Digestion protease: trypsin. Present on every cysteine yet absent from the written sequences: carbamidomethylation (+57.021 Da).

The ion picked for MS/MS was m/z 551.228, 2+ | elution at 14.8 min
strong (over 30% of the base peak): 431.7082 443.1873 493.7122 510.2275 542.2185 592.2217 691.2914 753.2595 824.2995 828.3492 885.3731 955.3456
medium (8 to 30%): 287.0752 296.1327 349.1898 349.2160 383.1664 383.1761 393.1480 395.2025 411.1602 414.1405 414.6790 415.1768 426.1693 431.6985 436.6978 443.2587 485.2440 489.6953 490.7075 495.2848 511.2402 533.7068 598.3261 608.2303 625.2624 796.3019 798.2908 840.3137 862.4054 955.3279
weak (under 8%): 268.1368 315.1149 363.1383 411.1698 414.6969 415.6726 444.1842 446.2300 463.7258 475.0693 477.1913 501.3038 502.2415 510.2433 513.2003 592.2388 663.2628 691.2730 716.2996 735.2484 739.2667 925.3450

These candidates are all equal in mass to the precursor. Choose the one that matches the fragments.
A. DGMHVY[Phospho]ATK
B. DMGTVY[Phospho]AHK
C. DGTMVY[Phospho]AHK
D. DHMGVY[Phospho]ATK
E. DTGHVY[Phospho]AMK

E, peptide DTGHVY[Phospho]AMK.

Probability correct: 0.99
Ion assignments:
mz,ion
349.19,y3
592.22,y4
691.29,y5
828.35,y6
414.68,y6^2
885.37,y7
443.19,y7^2
493.71,y8^2
411.16,b4
510.23,b5
753.26,b6
824.30,b7
955.35,b8
393.15,b4-18
735.25,b6-18
383.17,a4
796.30,a7
502.24,prec-98^2
542.22,prec-18^2
395.20,int. TGHV
414.14,int. VY[Phospho]A